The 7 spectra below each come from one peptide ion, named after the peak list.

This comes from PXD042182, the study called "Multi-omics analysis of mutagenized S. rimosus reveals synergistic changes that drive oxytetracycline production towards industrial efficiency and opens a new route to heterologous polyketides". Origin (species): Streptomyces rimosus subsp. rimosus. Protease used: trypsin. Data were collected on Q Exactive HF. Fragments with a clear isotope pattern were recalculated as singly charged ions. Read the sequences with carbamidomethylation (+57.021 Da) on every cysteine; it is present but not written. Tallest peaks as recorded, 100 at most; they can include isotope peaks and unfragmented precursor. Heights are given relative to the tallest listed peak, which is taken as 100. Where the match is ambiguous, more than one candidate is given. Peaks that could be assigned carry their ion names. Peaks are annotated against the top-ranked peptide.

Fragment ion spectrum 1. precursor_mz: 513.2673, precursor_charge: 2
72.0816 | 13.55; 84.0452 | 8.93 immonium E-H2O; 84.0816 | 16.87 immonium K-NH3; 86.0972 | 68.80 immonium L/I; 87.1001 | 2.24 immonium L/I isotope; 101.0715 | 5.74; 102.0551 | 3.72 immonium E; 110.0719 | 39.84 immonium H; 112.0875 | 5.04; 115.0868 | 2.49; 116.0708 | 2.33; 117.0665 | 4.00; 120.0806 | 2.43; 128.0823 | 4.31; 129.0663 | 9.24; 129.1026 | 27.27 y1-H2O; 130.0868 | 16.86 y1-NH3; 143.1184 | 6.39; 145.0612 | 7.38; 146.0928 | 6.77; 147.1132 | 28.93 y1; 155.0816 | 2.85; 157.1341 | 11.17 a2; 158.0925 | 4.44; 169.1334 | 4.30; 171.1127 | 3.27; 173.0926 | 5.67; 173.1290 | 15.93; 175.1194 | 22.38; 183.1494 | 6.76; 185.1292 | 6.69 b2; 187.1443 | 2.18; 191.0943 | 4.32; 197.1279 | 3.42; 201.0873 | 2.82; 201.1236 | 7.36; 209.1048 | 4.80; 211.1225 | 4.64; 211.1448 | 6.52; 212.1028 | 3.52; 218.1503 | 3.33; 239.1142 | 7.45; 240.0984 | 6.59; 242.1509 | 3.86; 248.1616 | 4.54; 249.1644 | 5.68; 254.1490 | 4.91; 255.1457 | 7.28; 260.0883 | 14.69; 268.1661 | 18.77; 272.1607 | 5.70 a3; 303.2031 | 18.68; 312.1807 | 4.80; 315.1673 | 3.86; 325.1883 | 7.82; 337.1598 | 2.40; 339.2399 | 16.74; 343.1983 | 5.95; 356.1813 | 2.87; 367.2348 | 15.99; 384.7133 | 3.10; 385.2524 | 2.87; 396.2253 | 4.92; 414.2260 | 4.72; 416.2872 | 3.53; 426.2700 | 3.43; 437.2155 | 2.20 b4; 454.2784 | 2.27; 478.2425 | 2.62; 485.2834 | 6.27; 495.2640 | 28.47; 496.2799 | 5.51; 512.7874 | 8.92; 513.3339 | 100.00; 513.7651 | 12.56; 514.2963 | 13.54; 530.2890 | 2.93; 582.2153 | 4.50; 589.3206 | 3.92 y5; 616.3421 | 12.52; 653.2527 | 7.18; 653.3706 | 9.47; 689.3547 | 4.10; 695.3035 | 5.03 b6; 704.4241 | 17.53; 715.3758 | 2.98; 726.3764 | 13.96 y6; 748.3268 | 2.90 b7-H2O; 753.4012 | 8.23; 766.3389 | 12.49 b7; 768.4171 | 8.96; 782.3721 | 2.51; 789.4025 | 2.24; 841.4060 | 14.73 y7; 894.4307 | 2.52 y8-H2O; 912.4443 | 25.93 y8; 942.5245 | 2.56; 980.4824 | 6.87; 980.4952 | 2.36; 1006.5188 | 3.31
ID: IADHEEALK - confident
Bonds covered: 7 of 8

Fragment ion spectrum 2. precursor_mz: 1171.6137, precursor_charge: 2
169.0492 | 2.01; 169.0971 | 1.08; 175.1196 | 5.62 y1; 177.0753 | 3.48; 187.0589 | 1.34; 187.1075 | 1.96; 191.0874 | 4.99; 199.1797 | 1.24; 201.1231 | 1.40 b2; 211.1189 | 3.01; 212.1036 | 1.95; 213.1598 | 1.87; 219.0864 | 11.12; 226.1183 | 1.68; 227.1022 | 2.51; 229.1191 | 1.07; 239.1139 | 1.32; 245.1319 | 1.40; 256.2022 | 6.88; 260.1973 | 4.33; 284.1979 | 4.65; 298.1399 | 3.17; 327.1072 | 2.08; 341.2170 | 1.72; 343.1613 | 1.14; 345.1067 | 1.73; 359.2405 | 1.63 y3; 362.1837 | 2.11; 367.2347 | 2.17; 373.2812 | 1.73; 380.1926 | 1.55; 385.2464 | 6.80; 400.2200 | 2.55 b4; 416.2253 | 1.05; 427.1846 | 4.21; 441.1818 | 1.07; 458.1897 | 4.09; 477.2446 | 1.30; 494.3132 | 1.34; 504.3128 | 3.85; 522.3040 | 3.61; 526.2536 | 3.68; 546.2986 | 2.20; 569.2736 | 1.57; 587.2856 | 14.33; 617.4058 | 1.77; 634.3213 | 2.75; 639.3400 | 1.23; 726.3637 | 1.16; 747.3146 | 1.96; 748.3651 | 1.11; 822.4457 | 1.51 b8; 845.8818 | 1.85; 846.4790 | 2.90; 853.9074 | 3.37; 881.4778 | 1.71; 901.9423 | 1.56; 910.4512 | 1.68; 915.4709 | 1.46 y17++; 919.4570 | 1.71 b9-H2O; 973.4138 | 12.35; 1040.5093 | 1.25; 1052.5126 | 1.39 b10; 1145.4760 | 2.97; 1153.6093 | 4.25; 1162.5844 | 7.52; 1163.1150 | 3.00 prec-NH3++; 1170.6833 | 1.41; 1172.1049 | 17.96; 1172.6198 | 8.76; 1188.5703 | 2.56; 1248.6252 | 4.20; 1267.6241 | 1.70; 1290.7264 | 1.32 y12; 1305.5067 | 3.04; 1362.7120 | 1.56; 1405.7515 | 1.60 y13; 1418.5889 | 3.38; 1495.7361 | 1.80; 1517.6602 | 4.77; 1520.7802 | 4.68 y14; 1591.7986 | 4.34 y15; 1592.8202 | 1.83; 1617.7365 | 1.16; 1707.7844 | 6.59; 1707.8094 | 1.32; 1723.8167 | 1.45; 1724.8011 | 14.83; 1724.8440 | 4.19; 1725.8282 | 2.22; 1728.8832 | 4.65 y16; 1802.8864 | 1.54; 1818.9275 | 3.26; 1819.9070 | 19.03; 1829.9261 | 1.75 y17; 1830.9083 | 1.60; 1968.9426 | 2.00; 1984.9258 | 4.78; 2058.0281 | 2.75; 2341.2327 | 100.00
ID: ISAQLTHADDTSTTTVLLDALR - fairly confident
Bonds covered: 10 of 21

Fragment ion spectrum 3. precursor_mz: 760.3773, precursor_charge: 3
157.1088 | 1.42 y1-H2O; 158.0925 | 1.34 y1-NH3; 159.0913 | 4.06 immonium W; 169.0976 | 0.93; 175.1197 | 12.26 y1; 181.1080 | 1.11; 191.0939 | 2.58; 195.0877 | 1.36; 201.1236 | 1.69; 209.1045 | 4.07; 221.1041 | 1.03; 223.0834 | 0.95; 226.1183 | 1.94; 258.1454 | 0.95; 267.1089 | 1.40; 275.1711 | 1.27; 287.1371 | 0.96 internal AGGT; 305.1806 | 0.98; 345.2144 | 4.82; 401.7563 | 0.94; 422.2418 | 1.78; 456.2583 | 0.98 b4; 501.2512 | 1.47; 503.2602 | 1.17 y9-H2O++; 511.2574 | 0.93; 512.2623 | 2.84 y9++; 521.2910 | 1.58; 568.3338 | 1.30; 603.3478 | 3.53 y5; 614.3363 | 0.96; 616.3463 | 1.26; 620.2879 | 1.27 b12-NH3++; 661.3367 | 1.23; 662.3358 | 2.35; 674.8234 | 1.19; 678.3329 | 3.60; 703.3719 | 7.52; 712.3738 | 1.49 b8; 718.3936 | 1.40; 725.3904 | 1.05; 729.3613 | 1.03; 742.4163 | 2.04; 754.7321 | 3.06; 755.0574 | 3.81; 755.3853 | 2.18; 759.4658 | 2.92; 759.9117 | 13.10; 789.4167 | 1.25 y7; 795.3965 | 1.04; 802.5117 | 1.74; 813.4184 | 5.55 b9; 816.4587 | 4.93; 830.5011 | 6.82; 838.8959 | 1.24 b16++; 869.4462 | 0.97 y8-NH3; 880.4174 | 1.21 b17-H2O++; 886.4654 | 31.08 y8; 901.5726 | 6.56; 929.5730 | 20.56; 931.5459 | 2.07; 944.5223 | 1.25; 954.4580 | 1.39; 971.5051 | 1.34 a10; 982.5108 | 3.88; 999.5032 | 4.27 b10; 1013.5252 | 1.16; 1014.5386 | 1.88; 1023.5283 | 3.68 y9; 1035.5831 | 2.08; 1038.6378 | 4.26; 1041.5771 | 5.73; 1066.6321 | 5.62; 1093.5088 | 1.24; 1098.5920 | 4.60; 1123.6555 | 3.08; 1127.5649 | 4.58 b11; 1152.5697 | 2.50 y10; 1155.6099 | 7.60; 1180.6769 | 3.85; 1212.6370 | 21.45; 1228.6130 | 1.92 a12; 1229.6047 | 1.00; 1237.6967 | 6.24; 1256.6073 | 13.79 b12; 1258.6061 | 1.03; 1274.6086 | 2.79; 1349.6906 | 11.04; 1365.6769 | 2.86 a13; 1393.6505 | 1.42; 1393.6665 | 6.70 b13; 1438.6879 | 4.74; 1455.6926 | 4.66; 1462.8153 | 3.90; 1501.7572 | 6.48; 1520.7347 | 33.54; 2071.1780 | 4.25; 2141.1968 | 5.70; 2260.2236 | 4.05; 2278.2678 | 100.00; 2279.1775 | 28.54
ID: RAVEAAGGTWQEHPADTVIDR - fairly confident
Bonds covered: 10 of 20

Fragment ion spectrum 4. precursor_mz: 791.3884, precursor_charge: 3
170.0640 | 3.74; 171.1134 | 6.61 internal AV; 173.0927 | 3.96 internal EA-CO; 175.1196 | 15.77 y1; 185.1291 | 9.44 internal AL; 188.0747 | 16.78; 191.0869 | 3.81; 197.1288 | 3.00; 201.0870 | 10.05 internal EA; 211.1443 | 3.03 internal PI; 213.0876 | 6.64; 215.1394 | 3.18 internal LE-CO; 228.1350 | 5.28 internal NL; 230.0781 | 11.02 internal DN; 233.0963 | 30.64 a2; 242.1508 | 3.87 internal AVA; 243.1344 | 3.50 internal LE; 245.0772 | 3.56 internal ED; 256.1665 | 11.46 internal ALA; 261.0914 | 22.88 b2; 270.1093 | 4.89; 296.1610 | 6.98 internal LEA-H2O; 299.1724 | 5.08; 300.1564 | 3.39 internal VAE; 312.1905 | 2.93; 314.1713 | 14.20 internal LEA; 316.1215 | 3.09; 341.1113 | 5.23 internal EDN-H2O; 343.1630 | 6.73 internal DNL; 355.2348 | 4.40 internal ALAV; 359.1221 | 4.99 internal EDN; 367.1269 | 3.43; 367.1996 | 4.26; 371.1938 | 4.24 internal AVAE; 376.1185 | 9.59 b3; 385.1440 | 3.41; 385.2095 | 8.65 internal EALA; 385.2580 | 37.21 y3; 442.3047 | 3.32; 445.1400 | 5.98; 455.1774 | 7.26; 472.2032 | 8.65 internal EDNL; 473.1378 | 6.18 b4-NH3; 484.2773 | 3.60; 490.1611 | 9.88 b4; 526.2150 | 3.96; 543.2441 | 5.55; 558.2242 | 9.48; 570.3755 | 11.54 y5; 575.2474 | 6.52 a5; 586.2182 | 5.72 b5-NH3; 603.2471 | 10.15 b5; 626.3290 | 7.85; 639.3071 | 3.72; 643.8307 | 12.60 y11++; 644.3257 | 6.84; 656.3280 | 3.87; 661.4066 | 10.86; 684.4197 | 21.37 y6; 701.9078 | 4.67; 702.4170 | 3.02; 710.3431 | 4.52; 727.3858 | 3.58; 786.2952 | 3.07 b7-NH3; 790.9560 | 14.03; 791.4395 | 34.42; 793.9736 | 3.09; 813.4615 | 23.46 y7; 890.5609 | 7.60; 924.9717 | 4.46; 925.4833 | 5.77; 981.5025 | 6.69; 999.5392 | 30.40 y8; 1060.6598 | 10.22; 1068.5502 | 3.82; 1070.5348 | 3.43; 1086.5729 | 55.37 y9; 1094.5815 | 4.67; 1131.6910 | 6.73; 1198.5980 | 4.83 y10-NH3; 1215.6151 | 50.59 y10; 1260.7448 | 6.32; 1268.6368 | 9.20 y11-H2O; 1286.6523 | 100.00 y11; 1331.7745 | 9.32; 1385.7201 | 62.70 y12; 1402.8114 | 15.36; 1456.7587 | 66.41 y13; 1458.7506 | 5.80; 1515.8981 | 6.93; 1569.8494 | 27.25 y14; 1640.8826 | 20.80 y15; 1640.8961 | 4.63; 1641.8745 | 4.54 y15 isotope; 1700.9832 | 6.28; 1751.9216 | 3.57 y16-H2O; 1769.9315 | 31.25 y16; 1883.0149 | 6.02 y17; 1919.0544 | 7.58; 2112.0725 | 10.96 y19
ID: MEDNLEALAVAESWENGKPIR - confident
Bonds covered: 17 of 20

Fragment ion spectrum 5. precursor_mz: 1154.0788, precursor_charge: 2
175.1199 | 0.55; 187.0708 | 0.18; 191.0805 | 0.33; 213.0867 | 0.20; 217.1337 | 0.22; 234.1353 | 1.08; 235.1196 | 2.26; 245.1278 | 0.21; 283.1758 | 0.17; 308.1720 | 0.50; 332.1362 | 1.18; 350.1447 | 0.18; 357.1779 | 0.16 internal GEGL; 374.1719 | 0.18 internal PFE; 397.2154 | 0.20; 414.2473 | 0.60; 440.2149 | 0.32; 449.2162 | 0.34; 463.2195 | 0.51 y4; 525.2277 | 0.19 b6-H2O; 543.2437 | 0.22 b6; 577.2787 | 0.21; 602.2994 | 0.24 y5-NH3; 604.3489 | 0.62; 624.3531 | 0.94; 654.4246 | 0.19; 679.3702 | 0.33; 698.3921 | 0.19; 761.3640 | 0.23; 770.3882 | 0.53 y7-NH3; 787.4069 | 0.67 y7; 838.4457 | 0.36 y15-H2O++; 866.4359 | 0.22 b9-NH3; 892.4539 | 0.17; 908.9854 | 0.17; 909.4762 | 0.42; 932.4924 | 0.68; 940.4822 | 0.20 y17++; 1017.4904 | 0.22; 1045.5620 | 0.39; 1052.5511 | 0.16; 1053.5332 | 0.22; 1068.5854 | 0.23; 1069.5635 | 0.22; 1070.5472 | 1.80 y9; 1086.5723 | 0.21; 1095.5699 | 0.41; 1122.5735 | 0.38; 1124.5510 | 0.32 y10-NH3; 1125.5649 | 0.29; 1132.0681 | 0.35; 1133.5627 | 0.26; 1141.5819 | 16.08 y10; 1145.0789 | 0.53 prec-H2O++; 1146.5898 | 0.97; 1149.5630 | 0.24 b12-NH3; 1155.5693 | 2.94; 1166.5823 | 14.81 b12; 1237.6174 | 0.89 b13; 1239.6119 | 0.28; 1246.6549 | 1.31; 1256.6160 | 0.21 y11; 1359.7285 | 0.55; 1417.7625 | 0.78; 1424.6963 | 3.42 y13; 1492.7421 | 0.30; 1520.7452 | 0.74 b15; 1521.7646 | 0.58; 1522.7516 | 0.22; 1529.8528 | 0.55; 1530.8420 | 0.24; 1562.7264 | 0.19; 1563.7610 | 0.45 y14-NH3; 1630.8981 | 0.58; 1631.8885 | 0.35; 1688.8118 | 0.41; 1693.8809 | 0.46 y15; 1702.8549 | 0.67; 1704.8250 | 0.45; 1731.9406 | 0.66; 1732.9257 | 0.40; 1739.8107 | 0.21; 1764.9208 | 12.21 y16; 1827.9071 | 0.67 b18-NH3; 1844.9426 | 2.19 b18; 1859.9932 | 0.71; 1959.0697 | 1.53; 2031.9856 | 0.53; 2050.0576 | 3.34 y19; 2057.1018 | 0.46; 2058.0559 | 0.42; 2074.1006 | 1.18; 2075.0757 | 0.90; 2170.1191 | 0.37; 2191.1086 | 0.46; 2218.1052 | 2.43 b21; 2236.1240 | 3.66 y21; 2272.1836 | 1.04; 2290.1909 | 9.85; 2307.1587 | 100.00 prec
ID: AGEGLDALRPADAPWPARPFEA - fairly confident
Bonds covered: 12 of 21

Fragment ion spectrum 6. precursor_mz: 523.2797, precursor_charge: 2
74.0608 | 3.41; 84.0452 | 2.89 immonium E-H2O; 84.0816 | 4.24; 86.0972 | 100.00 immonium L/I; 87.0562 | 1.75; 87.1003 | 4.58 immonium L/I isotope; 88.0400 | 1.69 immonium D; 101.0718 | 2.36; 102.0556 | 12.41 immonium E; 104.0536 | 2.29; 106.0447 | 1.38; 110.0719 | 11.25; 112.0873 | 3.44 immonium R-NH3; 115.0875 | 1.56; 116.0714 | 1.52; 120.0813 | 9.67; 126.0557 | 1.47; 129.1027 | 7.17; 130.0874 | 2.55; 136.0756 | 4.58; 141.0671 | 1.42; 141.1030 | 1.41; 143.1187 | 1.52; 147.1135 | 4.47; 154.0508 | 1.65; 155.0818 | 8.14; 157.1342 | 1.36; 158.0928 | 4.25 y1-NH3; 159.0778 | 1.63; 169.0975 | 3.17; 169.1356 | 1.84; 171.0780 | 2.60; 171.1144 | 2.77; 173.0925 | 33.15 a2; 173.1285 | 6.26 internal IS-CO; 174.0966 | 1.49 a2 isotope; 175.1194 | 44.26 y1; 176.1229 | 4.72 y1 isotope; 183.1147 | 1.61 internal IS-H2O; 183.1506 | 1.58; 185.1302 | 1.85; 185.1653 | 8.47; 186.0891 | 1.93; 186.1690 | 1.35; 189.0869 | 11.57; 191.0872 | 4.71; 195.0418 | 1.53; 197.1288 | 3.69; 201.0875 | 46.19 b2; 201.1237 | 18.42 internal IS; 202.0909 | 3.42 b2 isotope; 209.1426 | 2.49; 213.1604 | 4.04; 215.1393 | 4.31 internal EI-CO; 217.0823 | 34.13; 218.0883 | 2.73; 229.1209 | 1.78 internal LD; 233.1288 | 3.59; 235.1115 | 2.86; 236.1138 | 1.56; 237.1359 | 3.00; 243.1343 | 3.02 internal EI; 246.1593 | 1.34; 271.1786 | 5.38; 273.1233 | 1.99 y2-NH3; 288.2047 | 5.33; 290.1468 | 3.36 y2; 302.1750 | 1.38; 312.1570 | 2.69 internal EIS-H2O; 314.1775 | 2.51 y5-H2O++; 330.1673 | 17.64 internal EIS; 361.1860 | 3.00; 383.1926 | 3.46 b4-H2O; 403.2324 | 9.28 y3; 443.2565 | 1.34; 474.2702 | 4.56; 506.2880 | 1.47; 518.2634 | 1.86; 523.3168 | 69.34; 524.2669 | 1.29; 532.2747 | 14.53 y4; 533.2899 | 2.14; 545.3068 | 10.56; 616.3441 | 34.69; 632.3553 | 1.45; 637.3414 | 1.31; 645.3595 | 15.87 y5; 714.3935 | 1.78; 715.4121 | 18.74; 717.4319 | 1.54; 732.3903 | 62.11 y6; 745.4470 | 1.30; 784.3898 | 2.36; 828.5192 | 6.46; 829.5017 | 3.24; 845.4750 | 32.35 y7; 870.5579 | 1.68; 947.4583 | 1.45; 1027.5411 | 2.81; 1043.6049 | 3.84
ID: AEISLELDR - confident
Bonds covered: 7 of 8

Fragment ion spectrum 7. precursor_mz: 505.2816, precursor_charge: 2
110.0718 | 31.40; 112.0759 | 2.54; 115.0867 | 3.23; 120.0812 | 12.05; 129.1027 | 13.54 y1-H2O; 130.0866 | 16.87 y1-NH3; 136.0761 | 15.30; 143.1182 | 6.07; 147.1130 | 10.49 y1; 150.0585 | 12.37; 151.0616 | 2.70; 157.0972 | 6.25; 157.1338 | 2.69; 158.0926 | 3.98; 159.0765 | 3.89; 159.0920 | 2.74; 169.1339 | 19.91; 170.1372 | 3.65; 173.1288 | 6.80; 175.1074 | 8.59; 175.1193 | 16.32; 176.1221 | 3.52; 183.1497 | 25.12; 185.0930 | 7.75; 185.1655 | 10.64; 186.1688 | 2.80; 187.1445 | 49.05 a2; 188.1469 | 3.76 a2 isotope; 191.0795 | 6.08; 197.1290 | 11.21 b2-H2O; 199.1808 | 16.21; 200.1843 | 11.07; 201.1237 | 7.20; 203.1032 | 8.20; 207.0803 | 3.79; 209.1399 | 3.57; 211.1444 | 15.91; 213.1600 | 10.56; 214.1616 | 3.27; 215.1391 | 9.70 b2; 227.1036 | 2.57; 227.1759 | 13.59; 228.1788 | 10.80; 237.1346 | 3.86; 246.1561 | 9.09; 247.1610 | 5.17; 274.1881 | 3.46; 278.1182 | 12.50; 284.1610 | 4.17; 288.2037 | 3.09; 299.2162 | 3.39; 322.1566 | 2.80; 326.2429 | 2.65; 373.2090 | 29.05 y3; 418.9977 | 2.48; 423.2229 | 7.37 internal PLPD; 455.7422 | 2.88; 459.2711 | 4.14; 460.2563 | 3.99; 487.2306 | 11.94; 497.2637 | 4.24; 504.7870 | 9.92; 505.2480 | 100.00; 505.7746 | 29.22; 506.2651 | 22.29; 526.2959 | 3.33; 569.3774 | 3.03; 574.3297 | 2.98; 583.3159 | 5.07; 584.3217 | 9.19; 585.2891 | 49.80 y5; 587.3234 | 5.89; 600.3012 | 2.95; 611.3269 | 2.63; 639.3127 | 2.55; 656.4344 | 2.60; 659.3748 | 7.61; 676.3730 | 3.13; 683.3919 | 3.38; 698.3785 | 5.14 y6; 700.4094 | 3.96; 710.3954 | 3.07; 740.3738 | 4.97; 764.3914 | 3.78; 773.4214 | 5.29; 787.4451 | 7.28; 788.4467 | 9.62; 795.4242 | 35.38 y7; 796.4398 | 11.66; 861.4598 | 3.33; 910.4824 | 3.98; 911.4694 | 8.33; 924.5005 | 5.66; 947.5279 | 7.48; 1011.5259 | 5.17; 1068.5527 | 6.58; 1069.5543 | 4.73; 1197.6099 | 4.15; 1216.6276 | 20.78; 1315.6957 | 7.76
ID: TLPLPDPEK - confident
Bonds covered: 5 of 8